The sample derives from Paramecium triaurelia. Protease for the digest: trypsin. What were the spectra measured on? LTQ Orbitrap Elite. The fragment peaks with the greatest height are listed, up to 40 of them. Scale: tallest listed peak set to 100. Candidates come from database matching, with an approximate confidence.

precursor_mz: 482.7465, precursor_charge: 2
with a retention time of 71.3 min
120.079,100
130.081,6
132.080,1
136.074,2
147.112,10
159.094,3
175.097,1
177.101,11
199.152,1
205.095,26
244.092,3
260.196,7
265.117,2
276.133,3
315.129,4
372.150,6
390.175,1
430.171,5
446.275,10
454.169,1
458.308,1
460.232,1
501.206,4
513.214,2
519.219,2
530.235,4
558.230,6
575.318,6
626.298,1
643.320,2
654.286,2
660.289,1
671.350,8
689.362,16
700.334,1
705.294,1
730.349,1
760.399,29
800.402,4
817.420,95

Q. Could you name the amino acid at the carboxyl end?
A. Lysine (K).

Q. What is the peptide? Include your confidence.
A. FGANEWLK, 99%

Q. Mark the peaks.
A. 147.112 y(1), 260.196 y(2), 446.275 y(3), 575.318 y(4), 689.362 y(5), 760.399 y(6), 817.420 y(7), 205.095 b(2), 276.133 b(3), 390.175 b(4), 519.219 b(5), 705.294 b(6), 671.350 y(5)-H2O, 800.402 y(7)-NH3, 501.206 b(5)-H2O, 177.101 a(2), 244.092 NE internal, 315.129 ANE internal, 372.150 GANE internal, 430.171 NEW internal, 120.079 imm. F, 159.094 imm. W

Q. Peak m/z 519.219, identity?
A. The ion observed at m/z 519.219 is b(5). It represents the first 5 residues (FGANE), charge 1+.

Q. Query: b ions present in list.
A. b2, b3, b4, b5 and b6.

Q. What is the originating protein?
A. Tricarboxylate transport protein (POCTA_138.1.T0050467, A0A8S1S447, Paramecium octaurelia), residues 85 to 92 (shared; other genes: 3).

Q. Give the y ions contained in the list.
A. y1, y2, y3, y4, y5, y6 and y7.